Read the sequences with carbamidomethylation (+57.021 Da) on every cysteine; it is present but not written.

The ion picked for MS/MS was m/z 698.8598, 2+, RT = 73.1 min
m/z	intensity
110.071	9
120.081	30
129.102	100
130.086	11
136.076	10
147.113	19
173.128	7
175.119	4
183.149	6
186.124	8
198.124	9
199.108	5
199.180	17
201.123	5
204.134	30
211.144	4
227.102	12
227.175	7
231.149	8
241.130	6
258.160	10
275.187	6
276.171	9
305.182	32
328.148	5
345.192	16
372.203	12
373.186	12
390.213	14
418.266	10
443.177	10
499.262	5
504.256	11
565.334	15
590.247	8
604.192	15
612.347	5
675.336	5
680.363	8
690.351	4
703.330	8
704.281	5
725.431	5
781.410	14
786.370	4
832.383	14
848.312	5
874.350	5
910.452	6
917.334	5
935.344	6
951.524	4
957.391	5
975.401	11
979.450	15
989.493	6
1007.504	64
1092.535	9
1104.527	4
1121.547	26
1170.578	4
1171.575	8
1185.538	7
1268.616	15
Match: KFNPETDFLTGK
Conf.: confident
Modified residues: none
Molecular formula: C64H97N15O20
Calculated mass: 1395.7034 Da
Mass error: +1.2 ppm
Backbone bonds with an ion: 11 of 11
Source protein: Aconitate hydratase, mitochondrial (ACO2, P20004)
Protein positions: 506-517
Species: Bos taurus
Termini: one end was not made by the enzyme
Residues whose order the peaks leave open: none
Fragment ions: 129.102 (y1-H2O); 1007.504 (y9); 305.182 (y3); 120.081 (imm. F); 204.134 (y2); 1121.547 (y10); 147.113 (y1); 565.334 (y5); 1268.616 (y11); 979.450 (b8); 832.383 (b7); 781.410 (y7); 390.213 (b3); 373.186 (b3-NH3); 227.102 (internal PE); 372.203 (b3-H2O); 130.086 (y1-NH3); 504.256 (y9 2+); 443.177 (internal PETD); 418.266 (y4); 258.160 (b2-H2O); 276.171 (b2); 1092.535 (b9); 703.330 (internal PETDFL); 590.247 (internal PETDF); 680.363 (y6); 186.124 (y2-H2O); 989.493 (y9-H2O); 910.452 (y8); 199.108 (internal PE-CO); 328.148 (internal PET); 690.351 (parent-NH3 2+); 1104.527 (y10-NH3)

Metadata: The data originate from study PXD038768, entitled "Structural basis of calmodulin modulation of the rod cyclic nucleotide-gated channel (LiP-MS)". Derived from Bos taurus. Experimental condition: material: rod outer segment membranes. Digested with trypsin. Which instrument and fragmentation? Orbitrap Exploris 480 and HCD.